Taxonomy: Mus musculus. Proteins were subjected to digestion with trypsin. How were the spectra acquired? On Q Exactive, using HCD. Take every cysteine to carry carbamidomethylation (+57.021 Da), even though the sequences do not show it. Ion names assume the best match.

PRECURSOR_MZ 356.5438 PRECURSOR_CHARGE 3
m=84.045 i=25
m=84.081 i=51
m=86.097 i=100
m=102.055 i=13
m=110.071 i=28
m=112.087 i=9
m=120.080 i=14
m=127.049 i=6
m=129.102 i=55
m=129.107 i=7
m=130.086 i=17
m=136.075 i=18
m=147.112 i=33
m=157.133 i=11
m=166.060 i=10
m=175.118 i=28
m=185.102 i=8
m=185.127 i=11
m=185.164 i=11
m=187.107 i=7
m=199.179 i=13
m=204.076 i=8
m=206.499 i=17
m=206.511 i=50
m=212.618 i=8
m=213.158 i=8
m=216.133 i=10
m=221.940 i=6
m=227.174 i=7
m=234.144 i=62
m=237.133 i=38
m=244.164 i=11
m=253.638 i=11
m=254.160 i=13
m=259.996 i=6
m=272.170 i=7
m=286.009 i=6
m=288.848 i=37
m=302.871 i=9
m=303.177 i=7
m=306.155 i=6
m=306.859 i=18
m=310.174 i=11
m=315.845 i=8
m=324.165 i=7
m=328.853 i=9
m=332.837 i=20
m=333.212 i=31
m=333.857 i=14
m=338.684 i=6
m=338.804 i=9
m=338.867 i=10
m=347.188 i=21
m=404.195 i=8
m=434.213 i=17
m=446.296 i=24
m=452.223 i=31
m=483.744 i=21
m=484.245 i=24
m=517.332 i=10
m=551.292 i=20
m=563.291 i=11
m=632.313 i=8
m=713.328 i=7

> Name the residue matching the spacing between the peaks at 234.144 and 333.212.
The two peaks differ by 99.068; this matches valine (V), residue mass 99.068.

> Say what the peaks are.
84.045,imm(Q-NH3)
84.081,imm(K-NH3)
86.097,imm(L/I)
110.071,imm(H)
129.102,y1-H2O
130.086,y1-NH3
147.112,y1
216.133,y2-H2O
234.144,y2
237.133,b2
306.155,b3-H2O
324.165,b3
333.212,y3
434.213,b4-H2O
446.296,y4
452.223,b4
517.332,y5
551.292,b5

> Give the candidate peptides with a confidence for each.
VHSQVAIVSK, probability 99%

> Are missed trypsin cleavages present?
No, none.

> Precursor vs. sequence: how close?
The deviation from the calculated m/z of 356.5451 is -3.7 ppm.